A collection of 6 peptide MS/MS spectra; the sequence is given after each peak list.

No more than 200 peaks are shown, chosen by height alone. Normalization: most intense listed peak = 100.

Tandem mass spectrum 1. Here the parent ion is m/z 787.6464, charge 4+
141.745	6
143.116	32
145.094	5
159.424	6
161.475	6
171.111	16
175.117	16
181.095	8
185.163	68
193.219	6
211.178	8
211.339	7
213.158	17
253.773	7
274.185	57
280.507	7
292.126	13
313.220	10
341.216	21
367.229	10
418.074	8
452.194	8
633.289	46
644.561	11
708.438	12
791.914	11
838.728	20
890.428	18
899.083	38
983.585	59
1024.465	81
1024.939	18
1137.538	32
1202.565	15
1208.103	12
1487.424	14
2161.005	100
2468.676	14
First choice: GLLGIYQELLGLAFHHEEGASAWHEDVR
Estimated confidence: 0.90
PTMs: none
Explained intensity: 45%
Protein match: Thimet oligopeptidase (THOP1, P52888)
Residues: 368-395
Species: Homo sapiens
Peak annotations:
2161.01 y(19)
1024.47 y(18)^2
274.19 y(2)
143.12 a(2)
1137.54 y(20)^2
341.22 b(4)
171.11 b(2)
175.12 y(1)
292.13 YQ internal
313.22 a(4)

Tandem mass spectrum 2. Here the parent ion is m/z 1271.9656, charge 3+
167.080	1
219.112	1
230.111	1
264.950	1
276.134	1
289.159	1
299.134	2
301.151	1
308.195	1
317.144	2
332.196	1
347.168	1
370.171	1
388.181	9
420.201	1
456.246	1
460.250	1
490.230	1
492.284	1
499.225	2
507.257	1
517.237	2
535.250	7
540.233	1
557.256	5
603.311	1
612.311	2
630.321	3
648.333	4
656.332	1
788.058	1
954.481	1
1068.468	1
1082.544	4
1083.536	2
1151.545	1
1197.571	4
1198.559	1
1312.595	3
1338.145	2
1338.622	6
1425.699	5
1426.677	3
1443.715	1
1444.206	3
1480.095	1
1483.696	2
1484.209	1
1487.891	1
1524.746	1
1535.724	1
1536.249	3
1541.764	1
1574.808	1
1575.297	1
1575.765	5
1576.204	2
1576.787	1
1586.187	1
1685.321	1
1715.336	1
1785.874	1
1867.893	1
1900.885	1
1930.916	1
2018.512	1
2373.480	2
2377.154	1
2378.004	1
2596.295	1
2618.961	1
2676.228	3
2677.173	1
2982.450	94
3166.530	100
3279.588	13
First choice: STQAFLPSPPLPSDMLTYTELVLDDQGQLVHMNR
Estimated confidence: 0.90
PTMs: none
Explained intensity: 78%
Protein match: Acetyl-CoA carboxylase 1 (ACACA, Q13085)
Residues: 1617-1650
Species: Homo sapiens
Peak annotations:
3166.53 y(28)
2982.45 y(26)
3279.59 y(29)
388.18 b(4)
535.25 b(5)
557.26 y(4)
1197.57 y(10)
1082.54 y(9)
648.33 b(6)
630.32 b(6)-H2O
1312.60 y(11)
317.14 b(3)
299.13 b(3)-H2O
517.24 b(5)-H2O
1338.15 y(23)^2
1524.75 y(13)
954.48 y(8)
370.17 b(4)-H2O
219.11 AF internal
308.20 PPL internal
332.20 AFL internal
420.20 y(3)
656.33 y(5)
301.15 TQA internal
460.25 QAFL internal
540.23 y(4)-NH3
347.17 QAF internal
230.11 TQ internal
289.16 y(2)

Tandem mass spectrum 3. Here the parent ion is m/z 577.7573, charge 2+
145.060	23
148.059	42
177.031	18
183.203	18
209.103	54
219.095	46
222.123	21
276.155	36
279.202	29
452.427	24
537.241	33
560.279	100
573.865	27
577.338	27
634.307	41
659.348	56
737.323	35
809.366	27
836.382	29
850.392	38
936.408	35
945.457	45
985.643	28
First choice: GHENVEAAQAE
Estimated confidence: 0.90
PTMs: none
Explained intensity: 19%
Protein match: Propionyl-CoA carboxylase beta chain, mitochondrial (PCCB, P05166)
Residues: 475-485
Species: Homo sapiens
Peak annotations:
219.10 y(2)
148.06 y(1)
936.41 b(9)
537.24 b(5)

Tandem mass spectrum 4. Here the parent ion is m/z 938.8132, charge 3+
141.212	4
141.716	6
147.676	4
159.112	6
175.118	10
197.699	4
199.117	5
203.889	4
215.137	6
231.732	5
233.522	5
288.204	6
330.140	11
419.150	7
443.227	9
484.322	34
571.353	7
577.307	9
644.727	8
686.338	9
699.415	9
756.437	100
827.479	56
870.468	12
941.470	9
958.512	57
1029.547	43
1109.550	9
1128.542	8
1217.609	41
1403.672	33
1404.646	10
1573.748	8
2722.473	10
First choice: SVQSGNLALAASAAAVDAGMAMAGQSPVLR
Estimated confidence: 0.90
PTMs: none
Explained intensity: 76%
Protein match: Polypyrimidine tract-binding protein 1 (PTBP1, P26599)
Residues: 156-185
Species: Homo sapiens
Peak annotations:
756.44 y(7)
958.51 y(9)
827.48 y(8)
1029.55 y(10)
1217.61 y(12)
484.32 y(4)
1403.67 y(14)
870.47 b(9)
175.12 y(1)
941.47 y(9)-NH3
686.34 b(7)
699.42 y(6)
571.35 y(5)
288.20 y(2)
159.11 a(2)

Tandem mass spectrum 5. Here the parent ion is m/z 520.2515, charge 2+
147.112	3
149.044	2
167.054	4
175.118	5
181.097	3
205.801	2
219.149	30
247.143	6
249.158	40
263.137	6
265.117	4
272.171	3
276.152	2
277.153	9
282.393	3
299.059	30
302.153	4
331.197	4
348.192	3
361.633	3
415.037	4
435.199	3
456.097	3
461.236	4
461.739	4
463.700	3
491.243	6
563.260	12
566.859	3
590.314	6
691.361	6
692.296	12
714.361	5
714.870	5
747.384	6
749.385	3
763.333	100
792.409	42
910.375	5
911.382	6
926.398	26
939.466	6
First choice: LYAEQMER
Estimated confidence: 0.90
PTMs: none
Explained intensity: 49%
Protein match: FACT complex subunit SPT16 (SUPT16H, Q9Y5B9)
Residues: 763-770
Species: Homo sapiens
Peak annotations:
763.33 y(6)
249.16 a(2)
926.40 y(7)
563.26 y(4)
692.30 y(5)
277.15 b(2)
175.12 y(1)
463.70 y(7)^2
435.20 y(3)
348.19 b(3)

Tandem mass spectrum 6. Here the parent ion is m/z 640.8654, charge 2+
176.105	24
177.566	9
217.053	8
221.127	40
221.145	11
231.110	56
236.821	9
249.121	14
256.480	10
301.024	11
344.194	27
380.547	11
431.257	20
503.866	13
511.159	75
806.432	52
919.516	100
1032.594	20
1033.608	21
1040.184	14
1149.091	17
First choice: FTLLDFINAVK
Estimated confidence: 0.90
PTMs: none
Explained intensity: 58%
Protein match: Ubiquitin-like modifier-activating enzyme 6 (UBA6, A0AVT1)
Residues: 966-976
Species: Homo sapiens
Peak annotations:
919.52 y(8)
231.11 b(2)-H2O
806.43 y(7)
221.13 a(2)
344.19 b(3)-H2O
1032.59 y(9)
431.26 y(4)
249.12 b(2)

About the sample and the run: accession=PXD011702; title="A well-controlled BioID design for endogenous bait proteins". The sample analysed here came from Homo sapiens. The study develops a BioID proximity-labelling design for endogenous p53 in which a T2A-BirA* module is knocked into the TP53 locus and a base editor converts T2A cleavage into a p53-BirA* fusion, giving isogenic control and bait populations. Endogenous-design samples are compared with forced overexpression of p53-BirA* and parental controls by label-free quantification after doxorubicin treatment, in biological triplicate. Digest: trypsin. Instrument = Q Exactive. Fragment m/z values are singly charged equivalents where a charge could be assigned, and as recorded otherwise.